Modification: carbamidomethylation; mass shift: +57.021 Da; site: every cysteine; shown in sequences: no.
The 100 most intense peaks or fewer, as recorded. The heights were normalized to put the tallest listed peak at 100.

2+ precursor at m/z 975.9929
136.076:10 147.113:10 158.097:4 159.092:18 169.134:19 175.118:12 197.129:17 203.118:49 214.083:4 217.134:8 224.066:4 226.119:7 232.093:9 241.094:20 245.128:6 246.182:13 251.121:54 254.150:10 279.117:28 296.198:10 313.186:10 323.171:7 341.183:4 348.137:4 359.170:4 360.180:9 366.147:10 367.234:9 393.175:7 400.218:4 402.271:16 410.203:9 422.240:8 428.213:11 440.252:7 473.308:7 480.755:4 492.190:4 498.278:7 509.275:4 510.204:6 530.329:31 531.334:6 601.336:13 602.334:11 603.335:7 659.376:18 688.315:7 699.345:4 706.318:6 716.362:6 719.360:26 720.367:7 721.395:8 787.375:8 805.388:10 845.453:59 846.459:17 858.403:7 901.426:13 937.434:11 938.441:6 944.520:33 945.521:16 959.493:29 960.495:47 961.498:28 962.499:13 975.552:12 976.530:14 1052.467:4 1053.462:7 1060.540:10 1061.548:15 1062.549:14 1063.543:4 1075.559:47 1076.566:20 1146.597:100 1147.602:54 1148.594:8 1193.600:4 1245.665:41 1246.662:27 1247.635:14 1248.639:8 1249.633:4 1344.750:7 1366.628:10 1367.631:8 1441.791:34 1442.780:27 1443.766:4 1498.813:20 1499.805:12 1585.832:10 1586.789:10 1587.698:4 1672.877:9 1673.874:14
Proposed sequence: FMSSGPVVAMVWEGAGVVK (almost certain)
Theoretical neutral mass: 1949.9743 Da; Precursor error: -1.6 ppm; Backbone bonds with an ion: 16 of 18; Protein: nucleoside-diphosphate kinase (NEMVEDRAFT_v1g115087, A7SE67); Location: 79-97; Taxon: Nematostella vectensis; Neutral mass: 1949.971 Da; Residues whose order the peaks leave open: F1-M2, G16-V17
Labelled peaks:
- y1, 147.113
- y2, 246.182
- y4, 402.271
- y5, 473.308
- y6, 530.329
- y7, 659.376
- y8, 845.453
- y9, 944.520
- y10, 1075.559
- y11, 1146.597
- y12, 1245.665
- y13, 1344.750
- y14, 1441.791
- y14++, 721.395
- y15, 1498.813
- y16, 1585.832
- y17, 1672.877
- b2, 279.117
- b3, 366.147
- b5, 510.204
- b7, 706.318
- b8, 805.388
- b3-H2O, 348.137
- b5-H2O, 492.190
- b7-H2O, 688.315
- b8-H2O, 787.375
- a2, 251.121
- int(PV-CO), 169.134
- int(PV), 197.129
- int(SSG-H2O), 214.083
- int(SSG), 232.093
- int(GPV), 254.150
- int(PVV), 296.198
- int(SGPV), 341.183
- int(PVVA), 367.234
- int(PVVAM), 498.278
- immonium W, 159.092
- y6 M+1, 531.334
- y8 M+1, 846.459
- y9 M+1, 945.521
- y10 M+1, 1076.566
- y11 M+1, 1147.602
- y12 M+1, 1246.662
- y15 M+1, 1499.805
- y17 M+1, 1673.874

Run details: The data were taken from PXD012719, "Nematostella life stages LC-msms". Material from Nematostella vectensis was analysed. Digestion protease: trypsin. Tandem mass spectra were obtained on Q Exactive by means of HCD fragmentation.